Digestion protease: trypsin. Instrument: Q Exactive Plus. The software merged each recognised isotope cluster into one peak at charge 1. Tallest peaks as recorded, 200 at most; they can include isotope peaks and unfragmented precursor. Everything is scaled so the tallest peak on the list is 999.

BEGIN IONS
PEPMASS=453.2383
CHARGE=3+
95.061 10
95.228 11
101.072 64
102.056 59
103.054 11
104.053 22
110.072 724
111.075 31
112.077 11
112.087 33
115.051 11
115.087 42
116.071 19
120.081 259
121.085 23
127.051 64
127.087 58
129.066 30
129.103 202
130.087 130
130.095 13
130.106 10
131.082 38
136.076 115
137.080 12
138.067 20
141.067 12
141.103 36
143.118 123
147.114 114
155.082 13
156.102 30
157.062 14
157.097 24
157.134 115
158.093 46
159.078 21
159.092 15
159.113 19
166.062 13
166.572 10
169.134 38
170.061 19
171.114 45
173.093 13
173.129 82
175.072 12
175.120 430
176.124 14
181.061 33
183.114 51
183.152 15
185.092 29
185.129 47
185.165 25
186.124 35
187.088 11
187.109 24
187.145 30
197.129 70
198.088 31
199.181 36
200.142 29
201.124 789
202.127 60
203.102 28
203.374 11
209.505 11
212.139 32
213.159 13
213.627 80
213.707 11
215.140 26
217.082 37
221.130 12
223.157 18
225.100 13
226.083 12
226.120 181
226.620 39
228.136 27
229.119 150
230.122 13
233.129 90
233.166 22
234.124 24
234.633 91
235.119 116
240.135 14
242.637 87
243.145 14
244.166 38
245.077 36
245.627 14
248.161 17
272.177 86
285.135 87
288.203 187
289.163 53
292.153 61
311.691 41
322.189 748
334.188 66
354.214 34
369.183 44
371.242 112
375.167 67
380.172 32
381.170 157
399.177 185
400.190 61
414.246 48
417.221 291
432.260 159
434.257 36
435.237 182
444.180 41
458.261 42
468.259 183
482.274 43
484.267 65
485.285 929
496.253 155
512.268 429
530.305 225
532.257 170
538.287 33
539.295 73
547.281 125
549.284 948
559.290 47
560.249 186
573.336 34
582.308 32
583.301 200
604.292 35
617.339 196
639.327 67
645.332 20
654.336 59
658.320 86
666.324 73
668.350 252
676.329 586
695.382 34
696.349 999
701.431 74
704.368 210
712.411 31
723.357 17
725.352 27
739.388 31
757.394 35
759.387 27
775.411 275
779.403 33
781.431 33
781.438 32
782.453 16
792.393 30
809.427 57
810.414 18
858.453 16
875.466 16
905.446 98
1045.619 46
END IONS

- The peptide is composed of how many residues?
  Its length is 12 residues.

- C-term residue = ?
  Arginine, R.

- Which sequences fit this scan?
  HFNIAASSLQNR (99%)

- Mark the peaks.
  175.12: y_1; 289.16: y_2; 417.22: y_3; 530.31: y_4; 617.34: y_5; 704.37: y_6; 775.41: y_7; 285.14: b_2; 399.18: b_3; 512.27: b_4; 583.30: b_5; 292.15: b_5(2+); 654.34: b_6; 158.09: y_1-NH3; 400.19: y_3-NH3; 757.39: y_7-H2O; 381.17: b_3-H2O; 723.36: b_7-H2O; 484.27: a_4; 101.07: imm(Q); 110.07: imm(H); 112.09: imm(R-NH3); 120.08: imm(F); 111.08: imm(H) M+1; 121.09: imm(F) M+1; 176.12: y_1 M+1

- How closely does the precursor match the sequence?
  The calculated value is m/z 453.2372, and the resulting error is +2.4 ppm.

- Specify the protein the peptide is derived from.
  Phage repressor protein CI (DP202_18075, A0A330G6F0), residues 31 to 42; it is shared, with other genes numbering 4.